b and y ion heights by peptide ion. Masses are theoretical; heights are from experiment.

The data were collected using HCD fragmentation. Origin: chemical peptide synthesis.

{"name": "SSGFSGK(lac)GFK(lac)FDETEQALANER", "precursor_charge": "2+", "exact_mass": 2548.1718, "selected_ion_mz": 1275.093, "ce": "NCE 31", "x": [175.071, 175.119, 232.093, 304.162, 379.161, 418.204, 466.193, 489.242, 523.215, 602.326, 638.294, 673.363, 723.331, 780.352, 801.421, 885.421, 913.931, 927.421, 930.464, 1013.989, 1031.512, 1042.500, 1066.495, 1086.016, 1123.516, 1127.537, 1159.550, 1160.554, 1188.037, 1188.061, 1275.581, 1389.632, 1422.650, 1518.675, 1622.766, 1748.765, 1769.834, 1826.856, 1876.824, 1947.861], "RelativeIntensity": [2, 14, 3, 9, 4, 28, 3, 44, 2, 25, 1, 27, 8, 5, 13, 1, 1, 7, 10, 3, 14, 3, 1, 3, 1, 6, 1, 9, 1, 1, 100, 1, 26, 1, 19, 1, 5, 17, 1, 1], "ion": ["b2", "y1", "b3", "y2", "b4", "y3", "b5", "y4", "b6", "y5", "y11++", "y6", "b7", "b8", "y7", "y14++", "y15++", "b9", "y8", "y16++", "y9", "y17++", "b19++", "y18++", "b20++", "b10", "y19++", "y10", "b21++", "y20++", "y11", "b12", "y12", "b13", "y13", "b15", "y14", "y15", "b16", "b17"]}

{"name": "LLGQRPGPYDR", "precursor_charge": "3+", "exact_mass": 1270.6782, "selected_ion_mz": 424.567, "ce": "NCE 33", "x": [175.119, 227.175, 290.146, 352.672, 430.722, 453.209, 494.752, 523.262, 550.262, 579.804, 607.283, 704.336], "RelativeIntensity": [33, 3, 2, 2, 1, 1, 1, 100, 3, 47, 4, 35], "ion": ["y1", "b2", "y2", "y6++", "y7++", "y3", "y8++", "y9++", "y4", "y10++", "y5", "y6"]}

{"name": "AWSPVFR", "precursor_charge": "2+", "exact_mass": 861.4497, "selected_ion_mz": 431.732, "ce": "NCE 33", "x": [175.119, 258.124, 259.658, 303.174, 322.187, 421.256, 518.309, 605.341, 791.420], "RelativeIntensity": [15, 54, 2, 1, 2, 2, 8, 100, 3], "ion": ["y1", "b2", "y4++", "y5++", "y2", "y3", "y4", "y5", "y6"]}